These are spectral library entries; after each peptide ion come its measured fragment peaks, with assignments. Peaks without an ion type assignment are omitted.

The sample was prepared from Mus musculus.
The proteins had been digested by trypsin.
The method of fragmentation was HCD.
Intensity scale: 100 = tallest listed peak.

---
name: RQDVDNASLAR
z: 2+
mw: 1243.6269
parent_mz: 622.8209
x: [101.07, 112.09, 157.11, 158.09, 175.12, 186.09, 229.13, 246.16, 268.14, 285.17, 342.21, 359.24, 383.17, 400.19, 429.24, 434.70, 435.19, 443.70, 446.27, 499.26, 517.31, 535.77, 597.26, 613.34, 613.82, 614.31, 631.35, 728.33, 746.38, 771.38, 799.37, 845.45, 868.39, 869.38, 886.40, 943.45, 960.47, 971.49, 999.49, 1042.53, 1053.50, 1070.52, 1088.53]
h: [9, 8, 20, 8, 54, 2, 13, 4, 2, 6, 5, 1, 5, 37, 2, 6, 2, 2, 2, 5, 2, 2, 8, 1, 16, 100, 50, 3, 5, 2, 6, 27, 8, 5, 9, 2, 11, 6, 10, 8, 2, 13, 15]
assignment: ["immonium Q", "immonium R-NH3", "y1-H2O", "y1-NH3", "y1", "int. NA", "y2-NH3", "y2", "b2-NH3", "b2", "y3-NH3", "y3", "b3-NH3", "b3", "y4-NH3", "b8-H2O++", "b8-NH3++", "b8++", "y4", "b4", "y5", "b10++", "b5-NH3", "y6-H2O", "precursor-H2O++", "precursor-NH3++", "y6", "b6", "y7", "a7", "b7", "y8", "b8-H2O", "b8-NH3", "b8", "y9-NH3", "y9", "a9", "b9", "a10", "b10-NH3", "b10", "y10"]
Match probability: 99%

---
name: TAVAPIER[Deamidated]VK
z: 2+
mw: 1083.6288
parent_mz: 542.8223
x: [129.10, 130.09, 141.10, 143.12, 145.10, 147.11, 169.10, 171.11, 173.09, 183.15, 211.14, 242.15, 246.18, 254.15, 272.16, 315.20, 325.19, 340.19, 343.20, 363.21, 371.73, 403.27, 407.24, 411.22, 497.27, 515.28, 532.31, 535.32, 553.33, 596.34, 645.39, 725.42, 742.44, 796.46, 813.48, 895.52, 912.55]
h: [5, 1, 1, 11, 58, 5, 4, 11, 100, 8, 7, 2, 6, 5, 52, 2, 1, 8, 7, 3, 31, 5, 3, 4, 6, 1, 9, 1, 7, 3, 6, 14, 36, 8, 17, 3, 7]
assignment: ["y1-H2O", "y1-NH3", "int. AP-CO", "int. AV-CO", "a2", "y1", "int. AP", "int. AV", "b2", "int. PI-CO", "int. PI", "int. AVA", "y2", "b3-H2O", "b3", "a4", "b4-H2O", "int. PIE", "b4", "y6-NH3++", "y6++", "y3", "y7++", "int. APIE", "int. PIER[Deamidated]", "y4-NH3", "y4", "b6-H2O", "b6", "int. PIER[Deamidated]V", "y5", "y6-NH3", "y6", "y7-NH3", "y7", "y8-NH3", "y8"]
Match probability: 90%

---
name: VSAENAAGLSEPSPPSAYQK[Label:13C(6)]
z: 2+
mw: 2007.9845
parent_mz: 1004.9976
x: [135.12, 136.08, 153.13, 159.08, 169.10, 186.09, 187.11, 201.09, 240.13, 242.15, 244.09, 257.12, 258.14, 263.18, 264.16, 281.19, 288.12, 297.12, 315.13, 386.17, 387.19, 402.16, 444.25, 484.20, 515.29, 516.24, 537.27, 555.24, 572.27, 626.28, 643.30, 644.30, 682.31, 683.30, 699.38, 700.33, 778.42, 779.41, 796.43, 813.41, 883.47, 962.51, 980.51, 1091.54, 1109.56, 1196.59, 1309.67, 1366.69, 1437.73, 1508.77]
h: [6, 6, 6, 5, 7, 9, 4, 6, 13, 4, 5, 6, 4, 4, 10, 7, 8, 6, 12, 5, 6, 7, 15, 13, 8, 8, 4, 13, 12, 5, 6, 10, 4, 5, 9, 8, 6, 5, 100, 5, 9, 6, 78, 8, 10, 37, 8, 25, 17, 4]
assignment: ["y1-H2O", "immonium Y", "y1", "int. SA", "b2-H2O", "int. NA", "b2", "int. AE", "b3-H2O", "int. AGL", "int. EN", "int. NAA", "b3", "y2-H2O", "y2-NH3", "y2", "int. SAE", "int. AEN-H2O", "int. AEN", "int. AENA", "b4", "int. SAEN", "y3", "b5-NH3", "y4", "int. PPSAY", "int. PSPPSA", "b6-NH3", "b6", "b7-NH3", "b7", "int. PPSAYQ", "b8-H2O", "b8-NH3", "y6", "b8", "y7-H2O", "y7-NH3", "y7", "b9", "y8", "y9-H2O", "y9", "y10-H2O", "y10", "y11", "y12", "y13", "y14", "y15"]
Match probability: 99%